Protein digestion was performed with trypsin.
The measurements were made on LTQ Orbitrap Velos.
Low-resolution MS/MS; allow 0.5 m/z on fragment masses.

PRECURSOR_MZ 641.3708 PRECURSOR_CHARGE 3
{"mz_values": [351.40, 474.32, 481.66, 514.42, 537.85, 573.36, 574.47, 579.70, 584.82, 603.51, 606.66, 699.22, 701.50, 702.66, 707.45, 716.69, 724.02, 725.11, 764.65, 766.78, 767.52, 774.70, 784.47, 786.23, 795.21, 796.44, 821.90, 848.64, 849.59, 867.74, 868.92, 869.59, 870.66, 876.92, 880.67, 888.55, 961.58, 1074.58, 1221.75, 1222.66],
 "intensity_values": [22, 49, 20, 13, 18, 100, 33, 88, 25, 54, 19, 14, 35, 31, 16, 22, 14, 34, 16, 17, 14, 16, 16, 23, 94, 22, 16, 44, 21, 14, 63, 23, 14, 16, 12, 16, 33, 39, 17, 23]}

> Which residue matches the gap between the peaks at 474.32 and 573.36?
Delta = 99.04; match: valine (V) (residue mass 99.07).

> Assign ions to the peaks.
[(474.32, "y4"), (573.36, "y5 +V"), (701.50, "y6 +K"), (351.40, "y6++"), (848.64, "y7 +F"), (603.51, "y10++ +PFL"), (766.78, "y13++ +GRL"), (795.21, "y14++ +G"), (868.92, "y15++ +F"), (579.70, "y15+++"), (1074.58, "b10"), (537.85, "b10++"), (1221.75, "b11 +F"), (725.11, "b13++ +KV"), (786.23, "y14-H2O++"), (481.66, "y8++ or b9++"), (961.58, "y8 or b9"), (574.47, "y5 13C"), (849.59, "y7 13C")]

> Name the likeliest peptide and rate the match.
DAFGGRLPFLFKVLSVR
How sure: high
Other candidates: none

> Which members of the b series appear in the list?
b10, b11 and b13.

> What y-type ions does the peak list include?
y4, y5, y6, y7, y10, y13, y14 and y15.

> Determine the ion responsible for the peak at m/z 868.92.
m/z 868.92: y15++, the last 15 residues (FGGRLPFLFKVLSVR), charge 2+.